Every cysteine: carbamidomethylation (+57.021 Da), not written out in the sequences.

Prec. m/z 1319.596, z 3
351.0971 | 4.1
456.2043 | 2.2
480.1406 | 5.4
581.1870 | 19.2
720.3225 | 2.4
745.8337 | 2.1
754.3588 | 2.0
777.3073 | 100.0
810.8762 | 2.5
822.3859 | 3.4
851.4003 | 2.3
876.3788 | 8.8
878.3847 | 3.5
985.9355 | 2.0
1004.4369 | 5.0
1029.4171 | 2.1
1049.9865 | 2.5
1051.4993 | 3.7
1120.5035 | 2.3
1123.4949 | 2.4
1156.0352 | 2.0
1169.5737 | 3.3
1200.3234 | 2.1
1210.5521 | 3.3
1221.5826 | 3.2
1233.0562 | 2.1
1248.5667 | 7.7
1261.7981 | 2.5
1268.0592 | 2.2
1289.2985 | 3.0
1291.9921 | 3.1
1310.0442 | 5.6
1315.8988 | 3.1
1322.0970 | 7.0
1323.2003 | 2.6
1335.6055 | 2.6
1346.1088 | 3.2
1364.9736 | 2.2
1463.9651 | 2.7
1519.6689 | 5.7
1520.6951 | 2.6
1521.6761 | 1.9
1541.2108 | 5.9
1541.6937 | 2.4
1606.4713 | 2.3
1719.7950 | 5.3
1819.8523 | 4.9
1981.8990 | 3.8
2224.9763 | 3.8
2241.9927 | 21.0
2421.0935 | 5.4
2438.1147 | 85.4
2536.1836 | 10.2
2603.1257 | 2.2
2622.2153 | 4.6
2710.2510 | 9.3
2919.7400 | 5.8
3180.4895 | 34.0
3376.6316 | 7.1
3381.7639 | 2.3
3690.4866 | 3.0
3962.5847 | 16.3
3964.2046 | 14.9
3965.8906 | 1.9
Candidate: VEYTPYEEGLHSVDVTYDGSPVPSSPFQVPVTEGCD, probability 0.90
Modified residues: only the fixed ones
Chemical formula: C175H254N40O63S
Theoretical neutral mass: 3955.7622 Da
Share of listed intensity explained: 65%
Bonds covered: 11 of 35
Source protein: Filamin-A (FLNA, P21333)
Protein positions: 1319-1354
Protein's organism: Homo sapiens
Neutral mass: 3955.766 Da
Termini: one end was not made by the enzyme
Labelled peaks:
351.0971 → y3
480.1406 → y4
581.1870 → y5
777.3073 → y7
876.3788 → y8
1004.4369 → y9
1248.5667 → y11
1335.6055 → y12
1519.6689 → y14
1819.8523 → b16
2241.9927 → b20
2438.1147 → b22
2622.2153 → b24
1541.2108 → b28(2+)
3180.4895 → b29
3376.6316 → b31
1210.5521 → b22-18(2+)
1346.1088 → b25-18(2+)

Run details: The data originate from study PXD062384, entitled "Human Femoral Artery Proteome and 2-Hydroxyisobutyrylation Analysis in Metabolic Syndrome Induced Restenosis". Organism: Homo sapiens. Cleavage enzyme: trypsin. Acquisition was done on timsTOF Pro. The peak lists were processed by MaxQuant, which moves fragments of known charge to their 1+ m/z.